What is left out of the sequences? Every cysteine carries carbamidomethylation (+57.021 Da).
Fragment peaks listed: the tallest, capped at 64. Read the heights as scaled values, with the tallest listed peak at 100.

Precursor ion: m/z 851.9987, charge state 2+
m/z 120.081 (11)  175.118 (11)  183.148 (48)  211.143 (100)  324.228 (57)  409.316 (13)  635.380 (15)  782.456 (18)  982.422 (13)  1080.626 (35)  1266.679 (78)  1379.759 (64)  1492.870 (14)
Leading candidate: IPIIGEGQLFSILFR
ID confidence: 0.99
Modifications: none; Chemical formula: C82H131N19O20; Mass error: +0.6 ppm; Matched intensity: 95%; Bonds covered: 7 of 14; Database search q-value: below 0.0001; Protein's organism: Glycine max; Order not shown by the fragments: I1-P2, G5-E6, G7-L9, S11-F14
Explained peaks: Imm-F 120.081, y1 175.118, a2 183.148, b2 211.143, b3 324.228, y5 635.380, y6 782.456, y9 1080.626, y11 1266.679, y12 1379.759, y13 1492.870

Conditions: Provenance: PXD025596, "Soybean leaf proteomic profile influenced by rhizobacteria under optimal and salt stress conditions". The sample was taken from Glycine max. Leaf protein extracted with a plant total protein kit after methanol/acetone washes, tryptic digestion, shotgun LC-MS/MS on Orbitrap, Mascot search against soybean RefSeq. Conditions of this sample: material: leaf; setting: growth chamber, vermiculite; time: 28 days after planting. Proteins were digested with trypsin. Spectra were acquired on Q Exactive HF.